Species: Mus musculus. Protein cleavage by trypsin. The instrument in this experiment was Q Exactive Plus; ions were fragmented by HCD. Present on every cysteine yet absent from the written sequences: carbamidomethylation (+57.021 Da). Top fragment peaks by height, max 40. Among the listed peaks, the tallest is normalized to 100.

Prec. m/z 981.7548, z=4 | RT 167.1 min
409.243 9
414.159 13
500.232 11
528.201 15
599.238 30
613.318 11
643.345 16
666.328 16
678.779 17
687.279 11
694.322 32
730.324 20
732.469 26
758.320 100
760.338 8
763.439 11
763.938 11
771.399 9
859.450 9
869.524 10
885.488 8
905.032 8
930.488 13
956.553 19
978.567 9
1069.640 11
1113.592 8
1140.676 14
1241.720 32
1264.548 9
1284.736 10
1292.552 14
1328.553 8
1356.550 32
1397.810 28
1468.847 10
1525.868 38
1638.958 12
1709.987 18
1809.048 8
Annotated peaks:
409.243,y(3)
414.159,int PGSGD
500.232,int PTTEA
528.201,int PGSGDN
613.318,int PTTEAL
678.779,b(15)++
687.279,b(7)
694.322,b(8)-CH4SO
730.324,a(8)
732.469,y(6)
758.320,b(8)
763.439,y(15)++
763.938,y(15)++ iso1
869.524,y(7)
905.032,y(18)++
956.553,y(8)
978.567,y(19)++
1069.640,y(9)
1140.676,y(10)
1241.720,y(11)
1292.552,b(15)-CH4SO
1328.553,a(15)
1356.550,b(15)
1397.810,y(13)
1468.847,y(14)
1525.868,y(15)
1638.958,y(16)
1709.987,y(17)
1809.048,y(18)
Leading candidate: RM[Oxidation]DGGPGAPGSGDNAPTTEALFVALGAGVTALSHPLLYVK, 90%
Theoretical neutral mass: 3922.9887 Da
Error: +0.3 ppm
Backbone bonds with an ion: 17 of 39
From protein: Mitochondrial carrier homolog 1 (Mtch1, Q791T5)
Residues: 64-103
Taxon: Mus musculus
Precursor neutral mass: 3922.990 Da